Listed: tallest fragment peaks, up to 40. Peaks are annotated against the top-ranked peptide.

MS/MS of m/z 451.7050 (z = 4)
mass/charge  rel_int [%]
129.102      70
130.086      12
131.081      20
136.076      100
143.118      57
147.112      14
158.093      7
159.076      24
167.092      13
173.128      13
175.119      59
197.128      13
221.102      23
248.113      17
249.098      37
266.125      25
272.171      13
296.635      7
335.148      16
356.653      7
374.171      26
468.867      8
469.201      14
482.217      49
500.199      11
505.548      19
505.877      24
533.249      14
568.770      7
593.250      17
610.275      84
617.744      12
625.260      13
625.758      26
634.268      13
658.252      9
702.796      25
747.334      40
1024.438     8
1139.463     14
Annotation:
175.119	y1
335.148	y2
482.217	y3
610.275	y4
747.334	y5
374.171	y5 2+
1024.438	y7
1139.463	y8
634.268	y9 2+
702.796	y10 2+
468.867	y10 3+
159.076	b2
158.093	y1-NH3
593.250	y4-NH3
625.260	y9-H2O 2+
625.758	y9-NH3 2+
131.081	a2
266.125	int QH
136.076	immonium Y
Sequence: TGLQHQDNYHQFC[Carbamidomethyl]R (prob. 99%)
Mods: carbamidomethylation on C13
Formula: C76H110N26O24S
Precursor error: +0.1 ppm
Matched intensity: 58%
Cleavages seen: 10 of 13
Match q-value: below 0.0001
Protein: Importin N-terminal domain-containing protein (PHATRDRAFT_18067, B7FRZ4)
Measured neutral mass: 1802.791 Da
Order not shown by the fragments: T1-G2, L3-Q4, N8-Y9

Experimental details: This sample is of Phaeodactylum tricornutum origin. Sample conditions: material: cells. Enzyme used for proteolysis: trypsin. Analysis was carried out on Q Exactive Plus.